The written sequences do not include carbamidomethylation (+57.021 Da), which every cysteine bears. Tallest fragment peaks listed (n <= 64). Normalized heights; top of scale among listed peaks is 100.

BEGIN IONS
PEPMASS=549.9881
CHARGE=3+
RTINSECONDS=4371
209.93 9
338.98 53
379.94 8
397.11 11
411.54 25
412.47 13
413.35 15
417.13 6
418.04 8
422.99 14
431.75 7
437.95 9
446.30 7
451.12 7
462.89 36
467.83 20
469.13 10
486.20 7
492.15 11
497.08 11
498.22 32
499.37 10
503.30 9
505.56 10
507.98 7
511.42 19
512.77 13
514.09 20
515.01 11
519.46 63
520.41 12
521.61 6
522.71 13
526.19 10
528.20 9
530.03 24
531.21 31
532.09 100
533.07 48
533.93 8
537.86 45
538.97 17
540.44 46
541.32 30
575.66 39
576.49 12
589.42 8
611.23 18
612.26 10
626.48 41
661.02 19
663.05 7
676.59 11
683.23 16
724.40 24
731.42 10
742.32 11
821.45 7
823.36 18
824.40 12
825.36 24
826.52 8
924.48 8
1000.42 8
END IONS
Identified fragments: {"y3": 397.11, "y4": 498.22, "y5": 611.23, "y6": 724.40, "y7": 823.36, "b4": 486.20, "b7": 825.36, "b7^2+": 413.35, "b8": 924.48, "b8^2+": 462.89, "b9^2+": 519.46, "b10^2+": 575.66, "b11^2+": 626.48, "y8-H2O^2+": 467.83, "b4-NH3": 469.13, "b12-H2O^2+": 661.02, "b13-H2O^2+": 742.32, "y4 iso1": 499.37, "y7 iso1": 824.40, "b7 iso1": 826.52}
Interpretation: RVVMPLEVILTSYK
Confidence: very high
Modified residues: none | Elemental formula: C76H130N18O20S | Theoretical neutral mass: 1646.9429 Da | Mass error: -0.3 ppm | Backbone bonds with an ion: 6 of 13 | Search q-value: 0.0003 | Order taken from the database: R1-M4, P5-E7, S12-K14

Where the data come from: Proteolytic enzyme: trypsin. Ions fragmented via CID. Fragment masses are of low resolution, good to about 0.5 m/z.